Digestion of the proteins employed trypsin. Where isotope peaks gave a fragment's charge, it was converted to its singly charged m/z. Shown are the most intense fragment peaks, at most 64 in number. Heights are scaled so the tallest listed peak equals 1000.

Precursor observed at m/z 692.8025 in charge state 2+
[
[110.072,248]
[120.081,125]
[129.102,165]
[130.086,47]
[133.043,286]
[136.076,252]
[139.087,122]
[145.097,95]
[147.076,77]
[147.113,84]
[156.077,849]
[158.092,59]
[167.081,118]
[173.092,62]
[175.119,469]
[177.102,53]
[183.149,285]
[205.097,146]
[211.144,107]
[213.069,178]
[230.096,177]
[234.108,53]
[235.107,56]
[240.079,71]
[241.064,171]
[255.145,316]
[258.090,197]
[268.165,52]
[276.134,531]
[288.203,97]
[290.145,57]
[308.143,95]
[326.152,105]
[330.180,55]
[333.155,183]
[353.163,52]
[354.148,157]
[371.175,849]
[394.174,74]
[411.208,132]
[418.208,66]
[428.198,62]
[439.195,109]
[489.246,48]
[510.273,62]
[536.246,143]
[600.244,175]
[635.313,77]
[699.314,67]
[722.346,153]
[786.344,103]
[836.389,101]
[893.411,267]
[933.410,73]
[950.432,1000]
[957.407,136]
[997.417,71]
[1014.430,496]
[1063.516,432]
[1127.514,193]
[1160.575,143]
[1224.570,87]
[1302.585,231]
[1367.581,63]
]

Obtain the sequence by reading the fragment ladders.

From precursor m/z 692.8025 and charge 2+, the neutral mass comes to 1383.590 Da.

The y ladder begins at 19.018 (water plus a proton) and is read from the C-terminus:
y1 175.119: +156.101 = R
y2 290.145: +115.026 = D
y4 600.244: +310.099 = a mass that would fit M(+15.99) + Y
y5 699.314: +99.070 = V
y6 786.344: +87.030 = S
y8 957.407: +171.063 = a mass that would fit G + N
y9 1014.430: +57.023 = G
y10 1127.514: +113.084 = L/I
y11 1224.570: +97.056 = P
Mass difference, last y ion to MH+: 160.03 = C(+57.02)

Reading from the N-terminal end, the b series starts at a proton (1.007):
b2 258.090: +257.083 = a mass that would fit C(+57.02) + P, or E + Q
b3 371.175: +113.085 = L/I
b4 428.198: +57.023 = G

What the steps support is C(cam)PLG[gap 171.063]SV[gap 310.099]DR; they leave the rest open. L = Leu or Ile.

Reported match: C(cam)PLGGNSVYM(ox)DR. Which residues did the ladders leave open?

The gap of 171.063 is GN, calculated 171.064.
The gap of 310.099 is YM(ox), calculated 310.099.
Total: 1383.591 Da calculated, 1383.590 Da from the precursor.

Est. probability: 0.99
Annotation:
- a1, 133.043
- imm(Y), 136.076
- y1-NH3, 158.092
- y1, 175.119
- a2, 230.096
- b2-H2O, 240.079
- b2, 258.090
- int PLG, 268.165
- y2, 290.145
- b3-H2O, 353.163
- b3, 371.175
- b4, 428.198
- y4-CH4SO, 536.246
- y4, 600.244
- y5-CH4SO, 635.313
- y5, 699.314
- y6-CH4SO, 722.346
- y6, 786.344
- y7-CH4SO, 836.389
- y8-CH4SO, 893.411
- y9-CH4SO, 950.432
- y8, 957.407
- y9, 1014.430
- y10-CH4SO, 1063.516
- y10, 1127.514
- y11-CH4SO, 1160.575
- y11, 1224.570